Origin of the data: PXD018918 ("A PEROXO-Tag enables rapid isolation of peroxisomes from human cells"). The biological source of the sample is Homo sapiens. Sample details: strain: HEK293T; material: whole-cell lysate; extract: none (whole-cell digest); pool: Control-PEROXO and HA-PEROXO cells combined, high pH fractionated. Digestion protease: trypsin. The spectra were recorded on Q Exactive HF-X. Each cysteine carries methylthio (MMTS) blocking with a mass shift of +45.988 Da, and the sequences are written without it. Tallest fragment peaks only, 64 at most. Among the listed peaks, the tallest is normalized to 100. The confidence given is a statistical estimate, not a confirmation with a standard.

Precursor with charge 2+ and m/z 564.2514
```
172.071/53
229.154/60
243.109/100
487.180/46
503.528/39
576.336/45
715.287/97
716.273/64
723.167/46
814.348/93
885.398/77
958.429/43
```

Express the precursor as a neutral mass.
That works out to 1126.488 Da: (m/z − 1.00728) × 2.

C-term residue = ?
Arginine, written R.

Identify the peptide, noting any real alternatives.
  GNAAVLDYCR [99%]

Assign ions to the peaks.
172.071: b2; 243.109: b3; 487.180: y3; 715.287: y5; 814.348: y6; 885.398: y7

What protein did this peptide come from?
ER membrane protein complex subunit 6 (EMC6, Q9BV81), residues 21 to 30.

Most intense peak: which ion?
The annotation at m/z 243.109 is b3, which stands for the first 3 residues (GNA), charge 1+.

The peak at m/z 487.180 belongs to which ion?
mz=487.180; ion=y3; description=the last 3 residues (YCR), charge 1+

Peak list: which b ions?
b2 and b3.